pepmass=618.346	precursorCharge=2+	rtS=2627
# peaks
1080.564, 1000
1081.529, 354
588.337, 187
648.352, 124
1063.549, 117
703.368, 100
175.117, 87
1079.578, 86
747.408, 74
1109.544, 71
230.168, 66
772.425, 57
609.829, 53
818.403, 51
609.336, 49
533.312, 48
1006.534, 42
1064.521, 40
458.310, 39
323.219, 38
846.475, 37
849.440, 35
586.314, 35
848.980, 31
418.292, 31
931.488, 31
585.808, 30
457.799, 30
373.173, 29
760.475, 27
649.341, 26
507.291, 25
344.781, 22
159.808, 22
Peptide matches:
  [TMTpro]-IDDVVNTR: secure
Modified residues: a TMTpro tag on the N-terminus
Elemental formula: C46[13C]7H91N13[15N]2O18
Cleavages seen: 6 of 7
Order not shown by the fragments: N6-T7
Fragment assignments: y1 = 175.117, y3-NH3 = 373.173, b1 = 418.292, b2 = 533.312, y5 = 588.337, precursor-H2O(2+) = 609.336, precursor-NH3(2+) = 609.829, b3 = 648.352, y6 = 703.368, b4 = 747.408, y7 = 818.403, b5 = 846.475

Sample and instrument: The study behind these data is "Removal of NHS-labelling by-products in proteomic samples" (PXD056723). The study's record names Homo sapiens and Bos taurus. Digestion: trypsin. Instrument and fragmentation method: Orbitrap Ascend, HCD.